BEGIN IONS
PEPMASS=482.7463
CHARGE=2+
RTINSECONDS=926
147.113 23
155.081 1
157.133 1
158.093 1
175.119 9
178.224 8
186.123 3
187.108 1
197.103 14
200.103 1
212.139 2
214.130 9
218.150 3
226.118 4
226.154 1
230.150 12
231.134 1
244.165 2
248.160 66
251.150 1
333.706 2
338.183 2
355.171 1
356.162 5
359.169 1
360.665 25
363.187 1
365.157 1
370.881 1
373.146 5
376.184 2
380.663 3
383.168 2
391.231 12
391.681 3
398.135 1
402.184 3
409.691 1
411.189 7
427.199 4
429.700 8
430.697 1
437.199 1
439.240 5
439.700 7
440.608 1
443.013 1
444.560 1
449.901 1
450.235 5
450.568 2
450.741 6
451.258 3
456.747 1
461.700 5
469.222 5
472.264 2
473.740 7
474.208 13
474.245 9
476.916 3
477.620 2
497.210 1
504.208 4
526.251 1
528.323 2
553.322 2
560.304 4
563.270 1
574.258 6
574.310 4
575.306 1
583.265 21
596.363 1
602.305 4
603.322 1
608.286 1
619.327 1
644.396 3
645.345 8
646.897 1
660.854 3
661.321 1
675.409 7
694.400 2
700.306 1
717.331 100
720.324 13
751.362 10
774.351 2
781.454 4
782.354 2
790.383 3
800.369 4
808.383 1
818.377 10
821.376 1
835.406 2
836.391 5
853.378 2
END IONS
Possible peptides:
  GRPQYDTK 0.95
Mods: none
Chemical formula: C41H65N13O14
Calculated monoisotopic mass: 963.4774 Da
Error: +0.7 ppm
Explained intensity: 50%
Backbone bonds with an ion: 5 of 7
Observed mass: 963.478 Da
Termini: one end was not made by the enzyme
Residues whose order the peaks leave open: G1-R2, P3-Q4
Fragment matches:
147.11 → y1
197.10 → b2-17
214.13 → b2
226.12 → PQ internal
230.15 → y2-18
231.13 → y2-17
248.16 → y2
359.17 → b6^2
363.19 → y3
376.18 → y6^2
409.69 → b7^2
439.24 → b4
473.74 → parent-18^2
504.21 → PQYD internal
526.25 → y4
574.31 → a5
602.31 → b5
700.31 → b6-17
717.33 → b6
751.36 → y6
790.38 → a7
800.37 → b7-18
818.38 → b7

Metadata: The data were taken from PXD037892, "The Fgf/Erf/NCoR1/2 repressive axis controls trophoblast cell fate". The sample material stems from Mus musculus. Recorded for this sample: strain: TSGFP trophoblast stem cell line; material: trophoblast stem cells; genotype: Tbl1x-3xFlag overexpression; treatment: PD0325901; dose: 3 µM; extract: anti-FLAG co-immunoprecipitation of nuclear extract, on-bead digest; method: Orbitrap Fusion Lumos. Digestion protease: trypsin. Precursors were fragmented using HCD.